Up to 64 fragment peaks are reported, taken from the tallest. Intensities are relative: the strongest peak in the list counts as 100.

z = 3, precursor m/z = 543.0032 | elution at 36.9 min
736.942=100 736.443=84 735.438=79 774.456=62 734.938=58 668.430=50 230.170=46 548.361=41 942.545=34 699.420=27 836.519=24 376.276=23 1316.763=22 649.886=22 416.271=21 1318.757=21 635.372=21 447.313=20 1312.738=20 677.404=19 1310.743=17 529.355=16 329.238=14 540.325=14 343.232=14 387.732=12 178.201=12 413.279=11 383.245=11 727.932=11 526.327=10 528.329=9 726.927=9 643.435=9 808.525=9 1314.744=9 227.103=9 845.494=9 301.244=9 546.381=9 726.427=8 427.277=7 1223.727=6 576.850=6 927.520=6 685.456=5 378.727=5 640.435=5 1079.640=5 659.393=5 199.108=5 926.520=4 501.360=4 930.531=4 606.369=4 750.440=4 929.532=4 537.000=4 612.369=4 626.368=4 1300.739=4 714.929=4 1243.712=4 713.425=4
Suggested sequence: [TMT6plex]-VSIRPAPETAK[TMT6plex]
Confidence: secure
Mods: a TMT 6/10/11-plex tag on the N-terminus and a TMT 6/10/11-plex tag on K11
Molecular formula: C67[13C]8H129N17[15N]2O20
Precursor mass error: +0.5 ppm
Precursor neutral mass: 1625.988 Da
Annotation:
- 774.456: y5
- 668.430: b4-NH3
- 230.170: whole tag
- 548.361: y3
- 942.545: y7
- 836.519: b6-NH3
- 376.276: y1
- 649.886: y10++
- 416.271: b2
- 447.313: y2
- 677.404: y4
- 529.355: b3
- 329.238: b1
- 540.325: b8++
- 343.232: b4++
- 387.732: y5++
- 383.245: b5-NH3++
- 227.103: internal PE
- 845.494: y6
- 301.244: a1
- 427.277: b6++
- 685.456: b4
- 378.727: y5-H2O++
- 1079.640: b8
- 659.393: y4-H2O
- 199.108: internal PE-CO
- 501.360: a3
- 606.369: y9++
- 537.000: precursor-H2O+++
- 626.368: b10++

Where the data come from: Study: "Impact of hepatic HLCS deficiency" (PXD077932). The sample was prepared from Mus musculus. Digestion was done with trypsin. Spectra from Orbitrap Fusion Lumos, fragmentation method HCD.